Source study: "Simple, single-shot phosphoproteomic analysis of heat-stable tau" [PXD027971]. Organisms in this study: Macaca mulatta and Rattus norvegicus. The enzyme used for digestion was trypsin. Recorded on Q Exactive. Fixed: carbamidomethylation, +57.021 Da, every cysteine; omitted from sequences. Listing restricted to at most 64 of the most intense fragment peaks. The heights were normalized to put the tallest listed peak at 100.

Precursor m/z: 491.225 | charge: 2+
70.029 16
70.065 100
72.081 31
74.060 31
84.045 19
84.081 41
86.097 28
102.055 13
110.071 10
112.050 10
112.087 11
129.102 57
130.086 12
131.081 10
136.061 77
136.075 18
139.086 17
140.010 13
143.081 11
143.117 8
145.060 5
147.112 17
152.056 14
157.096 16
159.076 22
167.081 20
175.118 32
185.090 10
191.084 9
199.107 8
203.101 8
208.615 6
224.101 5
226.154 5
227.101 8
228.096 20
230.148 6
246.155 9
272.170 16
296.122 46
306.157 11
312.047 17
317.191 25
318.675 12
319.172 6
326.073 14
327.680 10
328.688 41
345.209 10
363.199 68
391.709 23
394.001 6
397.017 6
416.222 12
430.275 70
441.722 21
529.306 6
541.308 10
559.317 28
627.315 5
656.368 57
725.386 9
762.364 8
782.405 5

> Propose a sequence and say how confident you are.
TGS(ph)PELAAR (99%)

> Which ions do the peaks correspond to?
70.065 = imm P, 430.275 = y4, 363.199 = y7-H3PO4²⁺, 656.368 = y6, 328.688 = y6²⁺, 175.118 = y1, 74.060 = a1, 86.097 = imm L/I, 559.317 = y5, 317.191 = y3, 391.709 = y8-H3PO4²⁺, 159.076 = b2, 228.096 = b3-H3PO4, 84.045 = imm E-H2O, 326.073 = b3, 102.055 = imm E, 143.081 = int(AA), 112.087 = imm R-NH3, 131.081 = a2, 541.308 = y5-H2O, 246.155 = y2, 725.386 = y7-H3PO4, 199.107 = int(PE-CO), 227.101 = int(PE), 782.405 = y8-H3PO4

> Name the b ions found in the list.
b2 and b3.